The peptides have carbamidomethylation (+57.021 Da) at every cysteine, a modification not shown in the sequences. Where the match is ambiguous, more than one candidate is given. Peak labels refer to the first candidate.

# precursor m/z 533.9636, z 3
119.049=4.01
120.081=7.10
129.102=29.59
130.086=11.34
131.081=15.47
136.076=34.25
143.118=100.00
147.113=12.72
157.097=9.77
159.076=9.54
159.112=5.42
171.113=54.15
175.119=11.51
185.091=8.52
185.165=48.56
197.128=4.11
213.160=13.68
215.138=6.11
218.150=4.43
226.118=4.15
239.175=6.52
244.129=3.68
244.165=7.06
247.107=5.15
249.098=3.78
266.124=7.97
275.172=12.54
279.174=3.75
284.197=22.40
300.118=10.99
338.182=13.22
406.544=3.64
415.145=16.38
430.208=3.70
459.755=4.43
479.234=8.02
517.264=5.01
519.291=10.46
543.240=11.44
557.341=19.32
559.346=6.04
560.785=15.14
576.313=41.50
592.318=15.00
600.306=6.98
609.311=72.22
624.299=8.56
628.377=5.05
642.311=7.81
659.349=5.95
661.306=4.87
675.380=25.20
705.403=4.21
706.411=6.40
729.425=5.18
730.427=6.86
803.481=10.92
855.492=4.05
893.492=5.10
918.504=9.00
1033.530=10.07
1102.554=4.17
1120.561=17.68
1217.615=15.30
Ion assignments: 120.081 (Imm-F); 129.102 (y1-18); 130.086 (y1-17); 143.118 (a2); 147.113 (y1); 157.097 (int VG); 171.113 (b2); 185.091 (int PS); 185.165 (int VL-28); 197.128 (int VP); 213.160 (int VL); 218.150 (y2); 244.129 (int DK); 275.172 (y3); 284.197 (b3); 300.118 (int PSD); 415.145 (int PSDD); 459.755 (y9^2+); 517.264 (y10^2+); 519.291 (y5); 543.240 (int PSDDK); 560.785 (y11^2+); 576.313 (y6); 600.306 (y12-18^2+); 609.311 (y12^2+); 642.311 (int PSDDKV); 675.380 (y7); 803.481 (y8); 918.504 (y9); 1033.530 (y10); 1102.554 (y11-18); 1120.561 (y11); 1217.615 (y12)
ID: AVLVPSDDKVGPFGAK
ID confidence: 99%
Mods: none | Molecular formula: C73H118N18O22 | Monoisotopic mass: 1598.8668 Da | Bond coverage: 13 of 15 | Organism: Escherichia coli | Precursor neutral mass: 1598.869 Da
Apparently also in the isolation window: HQVNILYTAPTAIR/3 at m/z 532.97, with 175.119 (y1); 266.124 (b2); 479.234 (b4); 557.341 (y5); 592.318 (b5); 628.377 (y6); 705.403 (b6); 729.425 (y7)

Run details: The analysed material came from Escherichia coli. Digested with trypsin. Setup: Q Exactive, HCD.